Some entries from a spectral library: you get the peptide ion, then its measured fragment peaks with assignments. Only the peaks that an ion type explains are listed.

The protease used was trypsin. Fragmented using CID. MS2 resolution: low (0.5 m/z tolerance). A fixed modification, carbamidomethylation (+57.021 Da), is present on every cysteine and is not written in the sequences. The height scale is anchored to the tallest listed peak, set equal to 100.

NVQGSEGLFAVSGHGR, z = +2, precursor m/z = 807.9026
369.20	14	y3
426.13	36	y4
468.12	16	b5-H2O
513.22	100	y5
514.16	31	y5 isotope
612.17	41	y6
613.15	20	y6 isotope
683.30	80	y7
684.37	29	y7 isotope
701.46	57	y14++
768.25	28	b8-NH3
799.04	27	parent-H2O++
830.26	50	y8
1000.44	38	y10
1001.43	27	y10 isotope
1102.36	14	b11
1129.30	15	y11
1273.47	39	y13
1274.55	36	y13 isotope
Match probability: 0.99